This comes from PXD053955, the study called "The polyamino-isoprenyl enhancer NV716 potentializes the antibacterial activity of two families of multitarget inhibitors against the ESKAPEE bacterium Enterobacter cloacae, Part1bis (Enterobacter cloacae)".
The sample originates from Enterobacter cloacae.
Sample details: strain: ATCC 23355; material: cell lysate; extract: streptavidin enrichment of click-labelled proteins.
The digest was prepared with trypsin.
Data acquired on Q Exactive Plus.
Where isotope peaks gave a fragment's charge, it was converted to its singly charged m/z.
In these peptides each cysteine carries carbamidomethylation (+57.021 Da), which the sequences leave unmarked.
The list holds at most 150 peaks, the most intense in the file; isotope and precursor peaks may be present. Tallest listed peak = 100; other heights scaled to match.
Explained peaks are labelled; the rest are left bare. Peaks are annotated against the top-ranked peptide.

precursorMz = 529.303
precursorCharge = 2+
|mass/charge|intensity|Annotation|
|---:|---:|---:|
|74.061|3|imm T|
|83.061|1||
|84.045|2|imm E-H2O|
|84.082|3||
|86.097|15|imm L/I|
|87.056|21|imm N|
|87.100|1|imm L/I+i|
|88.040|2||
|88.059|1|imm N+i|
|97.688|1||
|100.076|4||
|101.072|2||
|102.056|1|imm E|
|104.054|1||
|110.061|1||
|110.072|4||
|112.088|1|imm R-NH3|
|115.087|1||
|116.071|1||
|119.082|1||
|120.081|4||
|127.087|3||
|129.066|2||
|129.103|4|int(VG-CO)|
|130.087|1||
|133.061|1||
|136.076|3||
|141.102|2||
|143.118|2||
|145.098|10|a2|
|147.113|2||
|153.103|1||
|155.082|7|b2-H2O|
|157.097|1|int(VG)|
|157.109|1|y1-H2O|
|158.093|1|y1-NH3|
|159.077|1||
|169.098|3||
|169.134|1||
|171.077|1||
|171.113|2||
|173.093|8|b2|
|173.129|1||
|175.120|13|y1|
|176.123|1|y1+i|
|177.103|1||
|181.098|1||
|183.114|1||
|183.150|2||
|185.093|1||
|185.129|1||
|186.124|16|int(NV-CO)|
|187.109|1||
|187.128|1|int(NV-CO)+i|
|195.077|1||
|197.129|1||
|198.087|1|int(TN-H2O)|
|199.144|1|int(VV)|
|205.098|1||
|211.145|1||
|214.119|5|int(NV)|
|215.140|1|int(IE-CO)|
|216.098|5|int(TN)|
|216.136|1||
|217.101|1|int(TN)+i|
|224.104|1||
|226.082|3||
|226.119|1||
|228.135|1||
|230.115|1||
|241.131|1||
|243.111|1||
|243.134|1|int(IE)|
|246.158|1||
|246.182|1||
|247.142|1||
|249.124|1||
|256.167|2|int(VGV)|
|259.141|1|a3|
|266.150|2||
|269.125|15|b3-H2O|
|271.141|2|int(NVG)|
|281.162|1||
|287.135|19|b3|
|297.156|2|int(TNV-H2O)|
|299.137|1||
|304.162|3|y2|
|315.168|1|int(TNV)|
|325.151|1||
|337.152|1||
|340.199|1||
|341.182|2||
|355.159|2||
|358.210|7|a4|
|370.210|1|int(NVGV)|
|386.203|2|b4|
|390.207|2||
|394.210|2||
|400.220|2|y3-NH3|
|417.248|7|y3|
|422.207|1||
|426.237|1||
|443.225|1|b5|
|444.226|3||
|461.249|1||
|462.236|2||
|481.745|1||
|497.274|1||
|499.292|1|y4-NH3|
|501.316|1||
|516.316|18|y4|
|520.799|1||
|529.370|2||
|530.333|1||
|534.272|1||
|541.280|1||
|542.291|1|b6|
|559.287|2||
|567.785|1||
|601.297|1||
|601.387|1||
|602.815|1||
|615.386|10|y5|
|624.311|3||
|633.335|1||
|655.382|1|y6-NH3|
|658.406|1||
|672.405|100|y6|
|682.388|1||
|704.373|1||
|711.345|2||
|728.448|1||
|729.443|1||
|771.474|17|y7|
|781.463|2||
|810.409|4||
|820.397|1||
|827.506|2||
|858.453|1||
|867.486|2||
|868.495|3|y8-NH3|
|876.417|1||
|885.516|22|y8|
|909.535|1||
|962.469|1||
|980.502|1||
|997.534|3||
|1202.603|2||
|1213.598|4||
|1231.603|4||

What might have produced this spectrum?
ATNVGVVIER (confidence 99%)

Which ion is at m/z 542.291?
m/z 542.291 is due to b6, that is, the first 6 residues (ATNVGV), charge 1+.

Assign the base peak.
m/z 672.405, ion y6, the last 6 residues (GVVIER), charge 1+.